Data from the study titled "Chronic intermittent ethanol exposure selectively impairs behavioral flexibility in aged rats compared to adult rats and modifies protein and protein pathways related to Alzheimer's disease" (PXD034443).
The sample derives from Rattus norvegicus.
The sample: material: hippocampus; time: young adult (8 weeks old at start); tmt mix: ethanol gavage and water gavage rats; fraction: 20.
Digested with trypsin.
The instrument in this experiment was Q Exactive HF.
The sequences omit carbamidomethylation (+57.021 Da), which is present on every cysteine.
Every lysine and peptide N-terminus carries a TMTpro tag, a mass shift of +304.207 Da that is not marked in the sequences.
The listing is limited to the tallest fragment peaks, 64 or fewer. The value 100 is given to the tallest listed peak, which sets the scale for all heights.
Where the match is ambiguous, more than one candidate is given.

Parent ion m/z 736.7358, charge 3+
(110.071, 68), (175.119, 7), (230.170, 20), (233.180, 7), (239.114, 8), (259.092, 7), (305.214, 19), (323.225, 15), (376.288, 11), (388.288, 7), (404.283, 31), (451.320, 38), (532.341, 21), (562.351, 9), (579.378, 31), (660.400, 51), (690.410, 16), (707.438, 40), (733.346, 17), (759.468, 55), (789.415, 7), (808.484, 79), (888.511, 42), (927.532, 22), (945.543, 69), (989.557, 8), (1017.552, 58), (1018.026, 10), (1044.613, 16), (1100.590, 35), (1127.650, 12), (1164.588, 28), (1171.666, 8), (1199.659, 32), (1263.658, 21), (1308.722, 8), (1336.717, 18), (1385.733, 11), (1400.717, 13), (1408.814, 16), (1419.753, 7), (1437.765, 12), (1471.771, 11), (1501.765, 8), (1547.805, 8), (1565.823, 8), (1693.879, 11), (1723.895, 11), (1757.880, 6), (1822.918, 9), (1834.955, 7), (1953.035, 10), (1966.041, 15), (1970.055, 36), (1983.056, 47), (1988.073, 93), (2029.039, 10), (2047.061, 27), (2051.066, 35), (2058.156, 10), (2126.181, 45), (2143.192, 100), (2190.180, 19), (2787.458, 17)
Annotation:
110.071	imm H
239.114	internal-HT
259.092	internal-EE
305.214	tag ion
376.288	a1
404.283	b1
451.320	y1
532.341	b2
562.351	y2-NH3
579.378	y2
660.400	b3
690.410	y3-NH3
707.438	y3
759.468	b4
808.484	y4
888.511	b5
927.532	y5-H2O
945.543	y5
989.557	a6
1017.552	b6
1044.613	y6
1100.590	b7-CH4SO
1127.650	y7-CH4SO
1164.588	b7
1199.659	b8-CH4SO
1263.658	b8
1336.717	b9-CH4SO
1385.733	y9-CH4SO
1400.717	b9
1437.765	b10-CH4SO
1501.765	b10
1565.823	b11-CH4SO
1693.879	b12-CH4SO
1757.880	b12
Rank 1: VQQVEEM(+15.99)VHTQQK
Reliability: confident
Elemental formula: C82[13C]14H160N22[15N]4O30S
Mass error: -0.4 ppm
Matched intensity: 59%
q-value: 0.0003
Taxon: Rattus norvegicus
Measured neutral mass: 2207.186 Da
Residues whose order the peaks leave open: none